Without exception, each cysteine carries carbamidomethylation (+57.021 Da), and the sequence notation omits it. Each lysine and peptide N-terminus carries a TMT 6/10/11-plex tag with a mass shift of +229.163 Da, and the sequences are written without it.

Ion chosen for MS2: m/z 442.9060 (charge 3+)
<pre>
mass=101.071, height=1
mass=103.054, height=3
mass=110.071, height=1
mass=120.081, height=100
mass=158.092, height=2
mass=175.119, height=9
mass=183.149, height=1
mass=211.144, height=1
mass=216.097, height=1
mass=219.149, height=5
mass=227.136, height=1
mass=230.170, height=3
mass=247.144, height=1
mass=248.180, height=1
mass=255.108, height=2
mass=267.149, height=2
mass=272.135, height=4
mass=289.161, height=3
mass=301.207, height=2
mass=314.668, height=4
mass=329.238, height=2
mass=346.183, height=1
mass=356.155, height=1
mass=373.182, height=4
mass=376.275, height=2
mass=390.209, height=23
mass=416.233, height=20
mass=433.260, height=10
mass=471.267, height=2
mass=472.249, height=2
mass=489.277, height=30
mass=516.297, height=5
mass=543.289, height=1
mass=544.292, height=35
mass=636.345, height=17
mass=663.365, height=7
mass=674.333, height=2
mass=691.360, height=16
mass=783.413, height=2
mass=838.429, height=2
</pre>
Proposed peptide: ADQFFVTNR
Est. probability: 0.99
Modified residues: only the fixed ones
Matched intensity: 90%
Cleavages seen: 8 of 8
Protein match: Small ribosomal subunit protein uS2 (rpsB, A0A6P1ZKW0)
Ions assigned:
<pre>
mass=101.071, height=1 Q immonium
mass=103.054, height=3 none
mass=110.071, height=1 none
mass=120.081, height=100 F immonium
mass=158.092, height=2 y1-NH3+
mass=175.119, height=9 y1+
mass=183.149, height=1 none
mass=211.144, height=1 none
mass=216.097, height=1 internal TN
mass=219.149, height=5 internal FV-CO
mass=227.136, height=1 none
mass=230.170, height=3 tag ion
mass=247.144, height=1 internal FV
mass=248.180, height=1 none
mass=255.108, height=2 none
mass=267.149, height=2 none
mass=272.135, height=4 y2-NH3+
mass=289.161, height=3 y2+
mass=301.207, height=2 b1+
mass=314.668, height=4 none
mass=329.238, height=2 none
mass=346.183, height=1 none
mass=356.155, height=1 none
mass=373.182, height=4 y3-NH3+
mass=376.275, height=2 none
mass=390.209, height=23 y3+
mass=416.233, height=20 b2+
mass=433.260, height=10 none
mass=471.267, height=2 y4-H2O+
mass=472.249, height=2 y4-NH3+
mass=489.277, height=30 y4+
mass=516.297, height=5 a3+
mass=543.289, height=1 none
mass=544.292, height=35 b3+
mass=636.345, height=17 y5+
mass=663.365, height=7 a4+
mass=674.333, height=2 b4-NH3+
mass=691.360, height=16 b4+
mass=783.413, height=2 y6+
mass=838.429, height=2 b5+
</pre>

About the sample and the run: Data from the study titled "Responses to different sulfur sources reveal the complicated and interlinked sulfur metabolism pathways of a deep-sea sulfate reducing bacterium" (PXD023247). The specimen is from Oceanidesulfovibrio marinus. The enzyme used for digestion was trypsin. These are HCD spectra acquired on Q Exactive Plus.